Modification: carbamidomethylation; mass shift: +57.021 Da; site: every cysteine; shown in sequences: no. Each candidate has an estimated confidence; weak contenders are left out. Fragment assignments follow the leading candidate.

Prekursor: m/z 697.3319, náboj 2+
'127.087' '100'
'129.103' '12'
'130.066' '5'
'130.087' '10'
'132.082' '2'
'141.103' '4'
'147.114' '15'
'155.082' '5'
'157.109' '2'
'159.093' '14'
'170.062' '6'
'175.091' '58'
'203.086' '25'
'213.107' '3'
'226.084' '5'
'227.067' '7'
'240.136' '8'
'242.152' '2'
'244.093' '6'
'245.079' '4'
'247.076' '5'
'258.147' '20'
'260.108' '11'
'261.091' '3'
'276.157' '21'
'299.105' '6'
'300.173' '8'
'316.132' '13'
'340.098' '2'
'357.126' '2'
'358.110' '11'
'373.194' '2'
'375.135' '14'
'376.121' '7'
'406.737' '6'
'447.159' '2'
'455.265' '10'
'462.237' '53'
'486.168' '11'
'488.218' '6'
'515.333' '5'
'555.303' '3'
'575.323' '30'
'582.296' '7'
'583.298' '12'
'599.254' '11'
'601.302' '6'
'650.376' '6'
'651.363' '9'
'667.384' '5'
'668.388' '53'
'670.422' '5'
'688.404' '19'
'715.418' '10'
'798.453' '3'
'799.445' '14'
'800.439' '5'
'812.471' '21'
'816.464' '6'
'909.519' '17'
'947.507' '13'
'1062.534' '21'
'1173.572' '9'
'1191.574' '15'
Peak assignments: y1 (147.114); y2 (276.157); y3 (462.237); y4 (575.323); y5 (688.404); y6 (816.464); y7 (947.507); y8 (1062.534); y9 (1191.574); b2 (203.086); b4 (447.159); y1-H2O (129.103); y1-NH3 (130.087); y2-H2O (258.147); y6-H2O (798.453); y6-NH3 (799.445); y9-H2O (1173.572); a2 (175.091); QL internal (242.152); Q(deam)D internal (245.079); DM internal (247.076); MQ internal (260.108); MQ(deam) internal (261.091); LW internal (300.173); WE internal (316.132); MQL internal (373.194); DMQ internal (375.135); MQ(deam)D internal (376.121); DMQL internal (488.218); imm W (159.093)
Sequences that fit:
- AMQ(deam)DMQLLWEK [99%]
Modified residues: deamidation on Q3 | Formula: C61H96N14O19S2 | Matched intensity: 54% | Bonds covered: 9 of 10 | Species: Homo sapiens | Neutral mass: 1392.649 Da | Order not shown by the fragments: A1-M2
Looks chimeric with: WGPEEDKVELPPAELVQR (3+, m/z 698.03): y4 (515.333); b5 (599.254); y6 (715.418); y7 (812.471); y8 (909.519)

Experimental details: Sampled organism(s): Homo sapiens. The proteins had been digested by trypsin. Fragmentation was done with HCD.